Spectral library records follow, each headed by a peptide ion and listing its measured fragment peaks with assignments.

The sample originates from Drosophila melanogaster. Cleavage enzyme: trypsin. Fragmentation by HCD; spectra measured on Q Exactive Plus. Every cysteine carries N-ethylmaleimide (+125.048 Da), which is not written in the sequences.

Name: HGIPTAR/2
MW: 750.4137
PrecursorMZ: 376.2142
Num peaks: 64
56.050 48
60.045 17
60.056 19
63.674 56
63.676 59
68.262 23
70.066 162 imm P
72.082 84
74.061 16 imm T
84.081 111
86.097 143 imm L/I
89.072 13
91.058 42
93.055 20
97.168 16
97.171 14
102.056 29
104.053 70
110.072 999 imm H
112.087 22 imm R-NH3
115.087 17
120.081 37
129.102 154
129.107 14
130.087 34
136.076 25
138.066 40
147.113 49
152.082 20
158.093 28 y1-NH3
167.093 41 a2
175.119 215 y1
195.088 382 b2
201.124 21
207.113 17
215.139 42
229.130 18 y2-NH3
243.135 15
254.653 106
262.151 19
268.994 15
280.177 25 a3
287.007 32
289.003 16
290.161 176 b3-H2O
308.172 214 b3
319.175 21
332.538 18
357.067 75
357.225 20
359.064 38
367.209 31 precursor-H2O^2
369.217 16
371.240 69
380.193 17
426.246 15 y4-H2O
427.231 28 y4-NH3
444.226 16
444.257 399 y4
489.299 14
498.304 70
508.299 23
557.340 128 y5
614.363 378 y6
Posterior probability: 0.98

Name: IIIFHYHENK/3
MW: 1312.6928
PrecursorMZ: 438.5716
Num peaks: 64
97.170 67
101.071 56
101.108 34 imm K
102.055 64 imm E
110.072 369 imm H
119.049 35
120.081 299 imm F
129.103 503 y1-H2O
130.087 138 y1-NH3
136.076 241 imm Y
143.118 61
147.113 275 y1
155.118 36
157.134 200
159.065 113
171.113 41
173.128 57
175.119 107
183.113 40
185.129 180
185.165 57
187.144 36
199.181 999 a2
201.124 47
207.113 39
209.092 40
213.160 34
215.139 45
226.119 52
227.175 271 b2
233.165 190
244.129 48 y2-NH3
256.165 60
261.156 194 y2
273.134 40 HY-CO internal
285.135 107 FH internal
301.129 47 HY internal
367.719 40
372.187 35 y3-H2O
391.234 40
398.219 111 IFH internal
405.680 45 y6-NH3^2
414.194 442 y6^2
419.230 43
420.179 36
430.174 34 YHE internal
448.199 39 FHY internal
470.211 52
478.722 63 y7-H2O^2
479.216 56 y7-NH3^2
487.728 371 y7^2
517.273 64
527.257 202 y4
535.758 79 y8-NH3^2
544.270 513 y8^2
592.305 41 y9-NH3^2
600.813 237 y9^2
619.795 40
690.318 243 y5
693.269 61
760.392 47
810.355 55 y6-NH3
827.380 255 y6
974.448 139 y7
Posterior probability: 0.99

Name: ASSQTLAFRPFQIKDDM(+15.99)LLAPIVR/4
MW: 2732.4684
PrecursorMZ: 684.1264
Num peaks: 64
215.139 83 TL internal
216.098 232 SQ internal
221.129 74
228.098 116 b3-H2O
241.191 262
242.666 155 y4^2
276.135 101 FQ internal
304.130 140
321.156 115
326.208 78
359.029 76
429.089 198
432.188 519
442.102 126
484.325 507 y4
512.229 70
545.270 94
555.362 557 y5
618.598 88
635.849 91
636.100 140
640.105 189
640.355 188
643.860 108 y11^2
653.867 191
658.324 106
664.035 86
668.446 384 y6
692.389 181 y17^3
694.735 112
699.345 80
716.067 539 y18^3
732.762 76
753.761 462 y19^3
757.391 105
766.111 128
781.529 123 y7
787.445 892 y20^3
813.400 168
822.520 999
824.456 255
828.721 89
829.407 100
830.131 206 y21^3
833.424 154
833.925 177
838.142 91
853.469 171
854.495 72 y15-CH4SO^2
859.142 373 y22^3
864.570 74 y8-CH4SO
886.497 115 y15^2
888.153 116 y23^3
891.444 483
894.972 75
905.463 89
928.566 71 y8
935.605 204
947.020 118
991.493 94
992.492 98
1063.665 82
1094.621 77 y10-CH4SO
1158.620 177 y10
Posterior probability: 0.99

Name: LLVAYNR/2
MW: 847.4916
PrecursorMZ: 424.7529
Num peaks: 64
60.045 20
63.454 48
63.456 67
69.148 19
70.066 146
72.082 303 imm V
74.061 59
84.045 35
84.081 71
86.097 999 imm L/I
87.056 13 imm N
97.168 13
97.171 15
101.071 23
102.055 22
110.072 157
119.050 15
120.081 80
129.102 85
130.086 26
136.076 42 imm Y
143.118 25 VA-CO internal
147.113 50
158.092 15 y1-NH3
169.134 13
171.113 26 VA internal
173.129 37
175.119 110 y1
185.165 128 LV-CO internal
197.129 15
199.181 461 a2
201.123 26
213.160 49 LV internal
225.099 17
227.176 226 b2
235.119 16
253.093 16
259.998 14
269.095 53
272.136 22 y2-NH3
272.172 16
273.978 16
288.202 14
304.025 16
326.244 18 b3
334.672 13
355.701 30
368.230 25
375.236 20
377.214 13
437.216 21
452.225 60 y3
454.223 18
462.267 60
480.732 59
488.247 13
506.257 19
523.262 195 y4
530.266 93
573.335 31
575.351 13
622.331 394 y5
710.392 14
735.415 40 y6
Posterior probability: 0.99